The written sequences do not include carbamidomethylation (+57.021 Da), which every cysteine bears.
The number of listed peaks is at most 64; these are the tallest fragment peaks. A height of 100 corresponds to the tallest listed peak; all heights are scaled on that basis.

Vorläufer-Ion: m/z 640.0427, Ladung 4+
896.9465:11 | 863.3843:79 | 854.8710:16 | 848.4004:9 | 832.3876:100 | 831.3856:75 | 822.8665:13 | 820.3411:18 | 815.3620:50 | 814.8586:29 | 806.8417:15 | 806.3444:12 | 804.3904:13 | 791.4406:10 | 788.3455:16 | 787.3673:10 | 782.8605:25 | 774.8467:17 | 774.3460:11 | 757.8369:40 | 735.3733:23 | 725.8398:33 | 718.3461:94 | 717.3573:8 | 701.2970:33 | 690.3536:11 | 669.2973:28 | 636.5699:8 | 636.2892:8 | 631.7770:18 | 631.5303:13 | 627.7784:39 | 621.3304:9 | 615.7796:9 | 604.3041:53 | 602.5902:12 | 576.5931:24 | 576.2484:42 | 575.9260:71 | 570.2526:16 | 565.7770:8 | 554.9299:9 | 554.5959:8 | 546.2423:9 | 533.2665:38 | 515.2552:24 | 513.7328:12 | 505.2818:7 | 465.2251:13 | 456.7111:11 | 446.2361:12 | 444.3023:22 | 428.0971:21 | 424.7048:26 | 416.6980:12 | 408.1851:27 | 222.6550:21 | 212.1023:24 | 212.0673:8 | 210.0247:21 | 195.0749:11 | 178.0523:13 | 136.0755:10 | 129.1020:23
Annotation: 444.3023 y3, 222.6550 y3(2+), 848.4004 y6, 424.7048 y6(2+), 546.2423 y8(2+), 627.7784 y9(2+), 701.2970 y10(2+), 757.8369 y11(2+), 814.8586 y12(2+), 863.3843 y13(2+), 575.9260 y13(3+), 446.2361 b4, 533.2665 b5, 604.3041 b6, 718.3461 b7, 832.3876 b8, 416.6980 b8(2+), 465.2251 b9(2+), 669.2973 y10-CH4SO(2+), 725.8398 y11-CH4SO(2+), 782.8605 y12-CH4SO(2+), 806.3444 y12-NH3(2+), 831.3856 y13-CH4SO(2+), 854.8710 y13-NH3(2+), 515.2552 b5-H2O, 815.3620 b8-NH3, 408.1851 b8-NH3(2+), 456.7111 b9-NH3(2+), 513.7328 b10-NH3(2+), 690.3536 a7, 804.3904 a8, 212.1023 internal NP, 136.0755 imm(Y), 806.8417 y12-NH3(2+) M+1
Interpretation: RTTSSANNPNLM(ox)YQDECDRRL
Confidence in the match: 99%
Modified residues: oxidation on M12
Chemical formula: C101H165N35O39S2
Protein match: Probable ATP-dependent RNA helicase DDX17 (DDX17, Q92841)
Taxon: Homo sapiens
Residues whose order the peaks leave open: R1-S4, Q14-D15, E16-D18, R19-L21

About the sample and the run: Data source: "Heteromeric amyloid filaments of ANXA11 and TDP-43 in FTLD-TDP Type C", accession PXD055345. The sample comes from Homo sapiens. Proteolytic enzyme: chymotrypsin. Which instrument and fragmentation? Q Exactive Plus and HCD.